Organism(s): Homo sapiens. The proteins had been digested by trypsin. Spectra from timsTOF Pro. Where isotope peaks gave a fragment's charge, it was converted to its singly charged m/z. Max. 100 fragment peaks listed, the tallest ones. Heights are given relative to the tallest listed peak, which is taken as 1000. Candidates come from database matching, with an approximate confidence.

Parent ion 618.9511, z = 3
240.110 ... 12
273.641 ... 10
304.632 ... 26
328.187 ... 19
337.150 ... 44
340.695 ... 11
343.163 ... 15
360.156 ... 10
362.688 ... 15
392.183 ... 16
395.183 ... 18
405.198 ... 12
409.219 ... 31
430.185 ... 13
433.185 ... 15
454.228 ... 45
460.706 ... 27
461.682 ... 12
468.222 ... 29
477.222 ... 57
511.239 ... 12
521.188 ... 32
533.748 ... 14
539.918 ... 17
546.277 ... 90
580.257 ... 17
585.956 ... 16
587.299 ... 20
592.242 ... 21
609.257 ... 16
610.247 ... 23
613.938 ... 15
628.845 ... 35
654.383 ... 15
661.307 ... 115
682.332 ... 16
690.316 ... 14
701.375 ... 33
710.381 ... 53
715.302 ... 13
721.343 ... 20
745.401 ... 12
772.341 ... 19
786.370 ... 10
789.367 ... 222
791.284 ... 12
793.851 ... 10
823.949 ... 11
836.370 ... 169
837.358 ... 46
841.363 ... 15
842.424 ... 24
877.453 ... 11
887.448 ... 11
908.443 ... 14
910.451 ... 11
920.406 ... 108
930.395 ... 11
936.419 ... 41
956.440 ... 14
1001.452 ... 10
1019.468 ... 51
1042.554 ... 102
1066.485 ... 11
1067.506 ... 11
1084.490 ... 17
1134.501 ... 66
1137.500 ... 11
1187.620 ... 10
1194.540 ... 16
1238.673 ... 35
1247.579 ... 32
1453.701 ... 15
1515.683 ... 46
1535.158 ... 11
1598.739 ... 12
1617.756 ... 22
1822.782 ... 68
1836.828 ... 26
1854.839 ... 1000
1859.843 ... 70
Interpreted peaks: 409.219 y3 +FSR | 546.277 y4 +H | 273.641 y4^2 | 661.307 y5 +D | 789.367 y6 +Q | 395.183 y6^2 | 920.406 y7 +M | 460.706 y7^2 | 1019.468 y8 +V | 1134.501 y9 +D | 1247.579 y10 +L | 1515.683 y12 +HM | 1598.739 y13 +T(-18.01) | 477.222 b4 | 304.632 b5^2 +M | 721.343 b6 +L | 836.370 b7 +D | 468.222 b8^2 +V | 1066.485 b9 +M | 533.748 b9^2 | 1194.540 b10 +Q | 772.341 y6-NH3 | 1001.452 y8-H2O | 715.302 b12-NH3^2 | 1854.839 prec | 328.187 internal LDV | 360.156 internal MLD
Candidate peptides:
1. QQT(-18.01)HMLDVMQDHFSR - very likely
Mods: dehydration on T3
Calculated monoisotopic mass: 1853.8301 Da
Mass error: +0.7 ppm
Explained intensity: 65%
Bond coverage: 11 of 14
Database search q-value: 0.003
Source protein: Clusterin (CLU, P10909)
Residues: 168-182
Observed mass: 1853.831 Da
Residues whose order the peaks leave open: F13-R15